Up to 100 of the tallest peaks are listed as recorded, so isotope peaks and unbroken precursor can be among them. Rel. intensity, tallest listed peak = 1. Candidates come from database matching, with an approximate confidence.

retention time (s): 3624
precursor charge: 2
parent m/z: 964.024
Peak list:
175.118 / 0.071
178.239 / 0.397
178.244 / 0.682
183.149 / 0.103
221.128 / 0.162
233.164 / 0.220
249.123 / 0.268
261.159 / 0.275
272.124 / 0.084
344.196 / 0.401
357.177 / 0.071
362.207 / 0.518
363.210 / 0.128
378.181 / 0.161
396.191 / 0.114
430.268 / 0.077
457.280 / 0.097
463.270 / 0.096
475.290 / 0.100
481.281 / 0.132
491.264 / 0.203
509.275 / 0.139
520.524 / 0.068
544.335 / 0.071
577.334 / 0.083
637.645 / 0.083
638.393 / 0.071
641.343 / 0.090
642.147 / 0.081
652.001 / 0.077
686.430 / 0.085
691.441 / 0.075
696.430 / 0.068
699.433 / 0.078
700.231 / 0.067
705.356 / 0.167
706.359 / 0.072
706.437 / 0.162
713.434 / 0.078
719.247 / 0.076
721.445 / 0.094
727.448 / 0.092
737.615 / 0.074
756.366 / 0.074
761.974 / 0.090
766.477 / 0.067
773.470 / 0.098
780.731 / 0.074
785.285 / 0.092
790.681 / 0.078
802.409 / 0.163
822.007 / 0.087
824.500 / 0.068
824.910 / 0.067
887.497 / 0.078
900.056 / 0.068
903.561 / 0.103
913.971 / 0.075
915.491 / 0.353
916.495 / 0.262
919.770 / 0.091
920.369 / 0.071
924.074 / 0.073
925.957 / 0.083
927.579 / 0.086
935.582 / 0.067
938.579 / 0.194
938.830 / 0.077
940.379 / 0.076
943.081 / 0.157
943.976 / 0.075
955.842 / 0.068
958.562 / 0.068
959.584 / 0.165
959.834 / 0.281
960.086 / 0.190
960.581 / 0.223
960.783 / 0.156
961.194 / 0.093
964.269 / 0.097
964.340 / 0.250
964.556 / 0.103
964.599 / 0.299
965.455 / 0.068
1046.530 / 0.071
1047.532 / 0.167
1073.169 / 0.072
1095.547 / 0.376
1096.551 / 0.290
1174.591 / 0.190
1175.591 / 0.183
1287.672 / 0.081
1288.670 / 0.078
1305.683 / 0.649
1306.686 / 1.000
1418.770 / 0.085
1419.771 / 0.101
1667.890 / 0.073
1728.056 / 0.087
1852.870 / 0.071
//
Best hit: LFTFLPLPEIDHIMQL (99%)
Modifications: none
Chemical formula: C93H143N19O23S
Theoretical neutral mass: 1926.0325 Da
Cleavages seen: 8 of 15
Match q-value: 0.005
Species: Homo sapiens
Precursor neutral mass: 1926.033 Da
Specificity: one end was not made by the enzyme
Stretches of unproven order: L1-F2, P6-L7, P8-I10, H12-M14, Q15-L16
Fragment assignments: 233.164 = a(2)+ | 261.159 = b(2)+ | 344.196 = b(3)-H2O+ | 362.207 = b(3)+ | 363.210 = b(3)+ iso1 | 378.181 = int. FTF-H2O | 396.191 = int. FTF | 481.281 = a(4)+ | 491.264 = b(4)-H2O+ | 509.275 = b(4)+ | 641.343 = y(5)+ | 705.356 = int. PEIDHI | 706.359 = int. PEIDHI iso1 | 756.366 = y(6)+ | 1095.547 = y(9)+ | 1096.551 = y(9)+ iso1 | 1287.672 = y(11)-H2O+ | 1288.670 = y(11)-H2O+ iso1 | 1305.683 = y(11)+ | 1306.686 = y(11)+ iso1 | 1418.770 = y(12)+ | 1419.771 = y(12)+ iso1 | 1667.890 = b(14)+

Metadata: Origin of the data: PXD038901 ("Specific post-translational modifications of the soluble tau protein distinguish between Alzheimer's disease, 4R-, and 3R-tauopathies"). The sample derives from Homo sapiens. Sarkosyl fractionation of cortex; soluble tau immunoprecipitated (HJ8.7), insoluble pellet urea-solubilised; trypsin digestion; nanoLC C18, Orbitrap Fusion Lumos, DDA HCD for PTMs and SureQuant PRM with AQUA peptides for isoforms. Conditions of this sample: material: post mortem brain cortex. Proteins were cut into peptides with trypsin. Data were collected with HCD fragmentation on Orbitrap Fusion Lumos.